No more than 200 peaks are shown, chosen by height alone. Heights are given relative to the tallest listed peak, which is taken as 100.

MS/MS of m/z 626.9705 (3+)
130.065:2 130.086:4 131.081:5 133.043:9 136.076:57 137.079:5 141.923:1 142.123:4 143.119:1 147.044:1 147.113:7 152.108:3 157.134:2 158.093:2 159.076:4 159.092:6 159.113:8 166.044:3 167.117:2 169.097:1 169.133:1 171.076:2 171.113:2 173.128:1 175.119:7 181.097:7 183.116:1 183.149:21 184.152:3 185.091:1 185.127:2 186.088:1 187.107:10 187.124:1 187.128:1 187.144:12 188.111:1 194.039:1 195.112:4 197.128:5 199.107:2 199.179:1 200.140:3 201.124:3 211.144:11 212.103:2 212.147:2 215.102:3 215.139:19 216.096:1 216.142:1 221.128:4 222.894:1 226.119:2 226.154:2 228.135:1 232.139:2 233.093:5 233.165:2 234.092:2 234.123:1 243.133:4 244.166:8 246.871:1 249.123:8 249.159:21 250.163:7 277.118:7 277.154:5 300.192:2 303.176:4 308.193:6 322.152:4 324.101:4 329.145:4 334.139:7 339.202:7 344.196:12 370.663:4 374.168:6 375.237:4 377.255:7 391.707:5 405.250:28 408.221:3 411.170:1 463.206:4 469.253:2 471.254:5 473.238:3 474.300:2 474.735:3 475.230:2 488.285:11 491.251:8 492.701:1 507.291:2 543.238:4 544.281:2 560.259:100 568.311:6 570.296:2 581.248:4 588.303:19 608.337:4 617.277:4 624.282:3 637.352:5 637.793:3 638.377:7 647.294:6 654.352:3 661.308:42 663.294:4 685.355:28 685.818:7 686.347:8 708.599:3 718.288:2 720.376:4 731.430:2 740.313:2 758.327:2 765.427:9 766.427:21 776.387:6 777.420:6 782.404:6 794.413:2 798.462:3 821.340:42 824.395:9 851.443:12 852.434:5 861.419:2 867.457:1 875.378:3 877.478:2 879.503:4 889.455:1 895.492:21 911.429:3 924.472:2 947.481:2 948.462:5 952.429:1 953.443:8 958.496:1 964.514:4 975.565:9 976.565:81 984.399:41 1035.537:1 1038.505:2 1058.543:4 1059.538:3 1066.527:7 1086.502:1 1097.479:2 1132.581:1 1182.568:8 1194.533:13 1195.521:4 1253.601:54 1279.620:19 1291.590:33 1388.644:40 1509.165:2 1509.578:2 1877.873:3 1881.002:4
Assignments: 133.043 [imm(C(cam))], 136.076 [imm(Y)], 137.079 [imm(Y) iso1], 158.093 [y1-NH3], 167.117 [internal PP-CO], 171.113 [internal TP-CO], 175.119 [y1], 181.097 [internal TP-H2O], 183.149 [internal PI-CO], 184.152 [internal PI-CO iso1], 187.144 [a2], 195.112 [internal PP], 197.128 [b2-H2O], 199.107 [internal TP], 211.144 [internal PI], 212.147 [internal PI iso1], 215.139 [b2], 216.142 [b2 iso1], 221.128 [internal TF-CO], 249.123 [internal TF], 249.159 [internal IY-CO], 250.163 [internal IY-CO iso1], 277.118 [internal FE], 277.154 [internal IY], 303.176 [y3], 322.152 [y6-H2O++], 324.101 [internal YC[+57.0215]], 344.196 [b3-H2O], 374.168 [internal FEP], 405.250 [internal PPPI], 411.170 [y7++], 463.206 [y4], 473.238 [b4-H2O], 491.251 [b4], 492.701 [y8++], 543.238 [y5-NH3], 560.259 [y5], 568.311 [internal PPPIY], 570.296 [b5-H2O], 588.303 [b5], 637.793 [y11-NH3++], 661.308 [y6], 685.355 [b6], 685.818 [y12-H2O++], 782.404 [b7], 821.340 [y7], 877.478 [b8-H2O], 895.492 [b8], 984.399 [y8], 1058.543 [b9], 1059.538 [b9 iso1], 1097.479 [y9], 1194.533 [y10], 1291.590 [y11], 1388.644 [y12]
Interpretation: LTFEPPPIYC[+57.0215]TPC[+57.0215]GAR
How sure: fairly high, 90%
Modifications: carbamidomethylation on C10 and carbamidomethylation on C13 | Precursor mass error: +4.9 ppm | Explained intensity: 56% | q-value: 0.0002

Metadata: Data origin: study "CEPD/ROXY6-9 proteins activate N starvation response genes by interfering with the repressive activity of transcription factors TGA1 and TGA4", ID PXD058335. Sample organism: Arabidopsis thaliana. Sample details: strain: Col-0; material: root; treatment: biotin 150 µM, 1 h; extract: streptavidin pull-down of biotinylated proteins. Digestion was done with trypsin. The instrument used was Q Exactive HF. The peak lists were processed by MaxQuant, which moves fragments of known charge to their 1+ m/z.